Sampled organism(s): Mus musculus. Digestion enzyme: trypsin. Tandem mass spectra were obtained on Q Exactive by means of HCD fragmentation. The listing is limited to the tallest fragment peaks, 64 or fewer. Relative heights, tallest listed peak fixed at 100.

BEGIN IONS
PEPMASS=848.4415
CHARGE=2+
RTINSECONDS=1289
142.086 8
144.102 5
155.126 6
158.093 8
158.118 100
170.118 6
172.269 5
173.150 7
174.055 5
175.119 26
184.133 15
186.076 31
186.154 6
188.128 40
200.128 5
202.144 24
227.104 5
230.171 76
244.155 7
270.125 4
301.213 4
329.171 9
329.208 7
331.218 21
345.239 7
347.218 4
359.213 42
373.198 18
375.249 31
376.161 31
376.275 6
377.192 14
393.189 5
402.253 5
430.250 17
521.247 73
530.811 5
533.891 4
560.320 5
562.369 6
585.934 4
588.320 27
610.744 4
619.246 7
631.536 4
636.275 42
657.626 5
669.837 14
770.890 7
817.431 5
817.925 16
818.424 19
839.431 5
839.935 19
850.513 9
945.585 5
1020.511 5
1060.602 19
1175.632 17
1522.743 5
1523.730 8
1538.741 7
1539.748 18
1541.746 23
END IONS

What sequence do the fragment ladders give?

Charge 2+ and m/z 848.4415 put the neutral mass of the precursor at 1694.868 Da.

y ladder as read from the C-terminus, with water plus a proton (19.018) as the base:
y1 175.119: +156.101 = R
y(n) 393.189: +218.070 = a gap that could be A + M(+15.99), or M + S
y(n) 521.247: +128.058 = Q
y(n) 636.275: +115.028 = D
Difference between MH+ and the last y ion: 1059.60 = an unread stretch

b series, read from the N-terminus, starting from a proton (1.007):
b1 359.213: +358.206 = E with the terminal +229.16
b2 430.250: +71.037 = A
b4 588.320: +158.070 = a gap that could be A + S, or G + T
b5 945.585: +357.265 = K(+229.16)
b6 1060.602: +115.017 = D
b7 1175.632: +115.030 = D
Remainder from the last b ion to MH+ minus water: 502.23 = an unread stretch

The steps fix [TMT6plex]-EA(158.070 Da)K[TMT6plex]DDQ(218.070 Da)R, where a mass stands for residues that they leave open.

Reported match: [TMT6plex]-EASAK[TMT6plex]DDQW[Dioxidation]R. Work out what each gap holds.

SA accounts for the 158.070 gap (calc. 158.069).
W[Dioxidation] accounts for the 218.070 gap (calc. 218.069).
Peptide mass: 1694.863 Da (calculated).

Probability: 90%
Fragment matches: y1 = 175.119, y2 = 393.189, y3 = 521.247, y4 = 636.275, b1 = 359.213, b2 = 430.250, b4 = 588.320, b5 = 945.585, b6 = 1060.602, b6^2 = 530.811, b7 = 1175.632, y1-NH3 = 158.093, y4-NH3 = 619.246, a1 = 331.218, a2 = 402.253, prec-H2O^2 = 839.431, tag ion = 230.171